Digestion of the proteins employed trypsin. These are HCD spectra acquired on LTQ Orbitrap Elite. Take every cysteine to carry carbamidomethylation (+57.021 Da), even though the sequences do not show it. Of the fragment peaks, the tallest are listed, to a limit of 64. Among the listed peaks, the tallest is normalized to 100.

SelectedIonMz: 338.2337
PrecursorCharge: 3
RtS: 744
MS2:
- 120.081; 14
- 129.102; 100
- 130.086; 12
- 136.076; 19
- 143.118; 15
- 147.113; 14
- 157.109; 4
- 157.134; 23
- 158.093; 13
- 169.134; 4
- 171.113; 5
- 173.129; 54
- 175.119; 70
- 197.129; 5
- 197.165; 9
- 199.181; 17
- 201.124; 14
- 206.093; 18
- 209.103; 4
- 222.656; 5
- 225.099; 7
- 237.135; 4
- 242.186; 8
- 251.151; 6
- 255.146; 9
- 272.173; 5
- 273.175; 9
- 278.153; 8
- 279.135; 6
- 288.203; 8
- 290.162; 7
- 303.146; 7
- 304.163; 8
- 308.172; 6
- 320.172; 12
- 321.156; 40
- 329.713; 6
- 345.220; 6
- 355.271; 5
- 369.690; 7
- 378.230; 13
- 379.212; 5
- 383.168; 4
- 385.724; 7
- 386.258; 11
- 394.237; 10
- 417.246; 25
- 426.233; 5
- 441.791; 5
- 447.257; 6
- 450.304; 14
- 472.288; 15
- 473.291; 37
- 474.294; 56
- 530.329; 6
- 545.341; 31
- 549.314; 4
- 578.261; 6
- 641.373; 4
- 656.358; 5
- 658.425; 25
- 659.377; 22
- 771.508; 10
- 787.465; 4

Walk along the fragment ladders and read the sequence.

The neutral mass of the precursor (m/z 338.2337, 3+) is 1011.679 Da.

Take water plus a proton (19.018) as the start and read the y series from the C-terminus:
y1 175.119: +156.101 = R
y2 304.163: +129.044 = E
y3 417.246: +113.083 = L/I
y4 545.341: +128.095 = K
y5 658.425: +113.084 = L/I
y6 771.508: +113.083 = L/I
Whole peptide (MH+) minus the last y ion: 241.18 = perhaps K + L/I (order unknown)

b ladder as read from the N-terminus, with a proton (1.007) as the base:
b2 242.186: +241.179 = perhaps K + L/I (order unknown)
b3 355.271: +113.085 = L/I

The steps fix {241.179}LLKLER, where a mass stands for residues that they leave open. L = Leu or Ile.

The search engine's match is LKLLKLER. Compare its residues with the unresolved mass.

241.179 Da is LK, whose residues add up to 241.179.
Whole peptide: calculated 1011.680 Da, measured 1011.679.

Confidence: near certain
Ion assignments: 175.119 (y1), 304.163 (y2), 417.246 (y3), 545.341 (y4), 273.175 (y4 2+), 658.425 (y5), 329.713 (y5 2+), 771.508 (y6), 386.258 (y6 2+), 450.304 (y7 2+), 242.186 (b2), 355.271 (b3), 157.109 (y1-H2O), 158.093 (y1-NH3), 441.791 (y7-NH3 2+), 169.134 (b3-H2O 2+)